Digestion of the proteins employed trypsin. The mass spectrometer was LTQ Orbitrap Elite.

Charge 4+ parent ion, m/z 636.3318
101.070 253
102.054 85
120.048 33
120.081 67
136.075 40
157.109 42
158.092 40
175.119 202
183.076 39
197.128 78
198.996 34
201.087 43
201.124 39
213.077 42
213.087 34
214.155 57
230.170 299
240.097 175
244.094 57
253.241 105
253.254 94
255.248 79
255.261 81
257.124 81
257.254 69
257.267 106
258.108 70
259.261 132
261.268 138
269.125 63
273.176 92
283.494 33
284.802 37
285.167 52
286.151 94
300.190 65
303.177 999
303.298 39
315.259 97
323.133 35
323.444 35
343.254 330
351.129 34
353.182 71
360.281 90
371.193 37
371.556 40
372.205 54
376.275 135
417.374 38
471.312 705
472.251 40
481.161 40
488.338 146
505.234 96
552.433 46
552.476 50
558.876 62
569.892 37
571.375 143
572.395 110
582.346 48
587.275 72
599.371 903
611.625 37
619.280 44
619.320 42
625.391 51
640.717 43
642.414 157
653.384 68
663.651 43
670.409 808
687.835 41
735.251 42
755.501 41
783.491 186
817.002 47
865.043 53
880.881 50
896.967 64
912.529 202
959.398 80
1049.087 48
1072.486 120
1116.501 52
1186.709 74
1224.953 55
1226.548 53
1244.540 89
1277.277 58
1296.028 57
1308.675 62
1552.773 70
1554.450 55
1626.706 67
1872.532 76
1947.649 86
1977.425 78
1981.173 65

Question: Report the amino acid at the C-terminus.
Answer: R, arginine.

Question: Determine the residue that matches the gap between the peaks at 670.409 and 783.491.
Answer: The spacing comes out at 113.082. That corresponds to leucine or isoleucine (L/I), residue mass 113.084.

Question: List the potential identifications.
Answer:
1) [+229.1629]-IQQALEQQIQEDDRLSDQR - 0.99

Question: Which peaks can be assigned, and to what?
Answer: 303.177 y2, 599.371 b3, 670.409 b4, 471.312 b2, 343.254 b1, 230.170 tag ion, 101.070 Imm-Q, 175.119 y1, 912.529 b6, 783.491 b5, 240.097 internal EQ-H2O, 642.414 a4, 571.375 a3, 315.259 a1, 505.234 y4, 286.151 y2-NH3, 1244.540 y10-NH3, 102.054 Imm-E, 257.124 internal QQ, 587.275 y14(3+), 353.182 internal LEQ-H2O, 258.108 internal EQ, 653.384 b4-NH3, 244.094 internal DQ, 1116.501 y9-NH3, 285.167 y2-H2O, 582.346 b3-NH3, 157.109 y1-H2O, 687.835 y11(2+), 755.501 a5, 158.092 y1-NH3, 472.251 internal DRLS, 201.124 internal LS, 371.193 internal LEQ

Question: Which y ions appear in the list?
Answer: y1, y2, y4, y11 and y14.